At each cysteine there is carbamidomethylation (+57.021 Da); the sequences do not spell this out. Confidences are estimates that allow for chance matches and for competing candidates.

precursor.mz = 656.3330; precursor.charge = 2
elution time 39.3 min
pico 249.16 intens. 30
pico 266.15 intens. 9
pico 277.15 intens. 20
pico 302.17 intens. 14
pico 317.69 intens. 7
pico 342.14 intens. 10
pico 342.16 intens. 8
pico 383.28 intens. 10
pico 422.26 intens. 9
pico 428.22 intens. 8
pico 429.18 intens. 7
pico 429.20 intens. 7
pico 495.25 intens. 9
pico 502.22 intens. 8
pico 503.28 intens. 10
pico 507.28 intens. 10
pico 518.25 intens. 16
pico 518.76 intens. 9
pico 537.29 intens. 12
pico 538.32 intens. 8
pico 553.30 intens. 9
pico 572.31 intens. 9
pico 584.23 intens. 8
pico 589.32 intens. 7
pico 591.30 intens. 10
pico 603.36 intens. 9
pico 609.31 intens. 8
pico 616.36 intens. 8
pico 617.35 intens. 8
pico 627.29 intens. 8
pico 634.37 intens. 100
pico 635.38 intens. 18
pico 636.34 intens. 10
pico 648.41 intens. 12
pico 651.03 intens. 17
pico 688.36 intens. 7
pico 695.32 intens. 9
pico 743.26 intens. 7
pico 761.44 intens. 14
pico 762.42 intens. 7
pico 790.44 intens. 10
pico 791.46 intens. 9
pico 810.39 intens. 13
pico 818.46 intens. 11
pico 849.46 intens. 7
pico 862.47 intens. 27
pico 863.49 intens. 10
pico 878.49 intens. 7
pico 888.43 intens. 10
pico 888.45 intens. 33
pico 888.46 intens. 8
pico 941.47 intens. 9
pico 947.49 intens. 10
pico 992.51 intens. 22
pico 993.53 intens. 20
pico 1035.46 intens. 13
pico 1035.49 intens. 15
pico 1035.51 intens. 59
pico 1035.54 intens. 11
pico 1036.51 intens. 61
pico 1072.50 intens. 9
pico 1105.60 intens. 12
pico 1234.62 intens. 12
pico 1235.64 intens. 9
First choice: YIFAENANELK (confidence 0.99)
Formula: C60H90N14O19 | Calculated mass: 1310.6507 Da | Intensity explained: 27% | Bond coverage: 5 of 10 | Measured neutral mass: 1310.651 Da | Order not shown by the fragments: Y1-I2, N6-A7, N8-K11
Matched peaks:
y4+ 503.28
y6+ 688.36
y8+ 888.45
y9+ 1035.51
y9++ 518.25
b2+ 277.15
b4+ 495.25
a2+ 249.16
y9+ M+1 1036.51

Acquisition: Sample: Candidatus Lokiarchaeum ossiferum. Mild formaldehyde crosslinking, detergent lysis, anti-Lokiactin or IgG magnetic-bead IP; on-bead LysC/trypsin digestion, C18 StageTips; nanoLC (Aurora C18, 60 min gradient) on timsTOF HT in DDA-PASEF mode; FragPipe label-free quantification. The sample: material: formaldehyde-crosslinked cell lysate; treatment: anti-Lokiactin antibody pull-down; extract: immunoprecipitation, on-bead digest. The peptides result from digestion with trypsin. MS/MS acquired on timsTOF HT.